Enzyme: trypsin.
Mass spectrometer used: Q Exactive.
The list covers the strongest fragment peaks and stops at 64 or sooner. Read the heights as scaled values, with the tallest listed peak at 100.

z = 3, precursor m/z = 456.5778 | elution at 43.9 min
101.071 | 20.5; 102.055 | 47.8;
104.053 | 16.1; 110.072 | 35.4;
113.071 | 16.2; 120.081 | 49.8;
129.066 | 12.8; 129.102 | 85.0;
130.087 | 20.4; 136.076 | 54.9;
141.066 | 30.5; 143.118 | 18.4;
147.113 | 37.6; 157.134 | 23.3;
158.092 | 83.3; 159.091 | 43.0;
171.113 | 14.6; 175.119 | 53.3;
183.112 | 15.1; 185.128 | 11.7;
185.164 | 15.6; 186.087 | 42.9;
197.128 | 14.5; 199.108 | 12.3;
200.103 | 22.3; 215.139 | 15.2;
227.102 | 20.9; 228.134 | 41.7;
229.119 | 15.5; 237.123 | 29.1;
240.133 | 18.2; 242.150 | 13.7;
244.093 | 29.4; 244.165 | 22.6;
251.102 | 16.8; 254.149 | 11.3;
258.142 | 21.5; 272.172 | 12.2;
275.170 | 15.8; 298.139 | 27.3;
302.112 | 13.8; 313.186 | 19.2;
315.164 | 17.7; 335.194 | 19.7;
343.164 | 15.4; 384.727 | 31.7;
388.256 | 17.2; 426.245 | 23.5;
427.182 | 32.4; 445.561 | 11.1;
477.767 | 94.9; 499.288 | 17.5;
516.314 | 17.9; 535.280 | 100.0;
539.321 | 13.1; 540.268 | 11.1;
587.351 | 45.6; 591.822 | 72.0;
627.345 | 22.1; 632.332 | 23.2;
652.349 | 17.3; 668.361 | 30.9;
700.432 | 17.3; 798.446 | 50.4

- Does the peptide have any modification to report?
  None to report.

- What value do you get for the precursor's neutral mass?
  The m/z less the proton mass (1.00728), all multiplied by 3, is 1366.712 Da.

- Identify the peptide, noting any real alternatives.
  NAIDWVSRPPGR
P(correct): 0.99

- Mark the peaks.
  535.28 y9++, 477.77 y8++, 158.09 a2+, 591.82 y10++, 175.12 y1+, 159.09 imm. W, 186.09 b2+, 384.73 y7++, 426.25 y4+, 627.35 y11++, 335.19 y6++, 652.35 y6-NH3+

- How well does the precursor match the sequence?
  The mass error is +0.7 ppm, as the calculated m/z is 456.5775.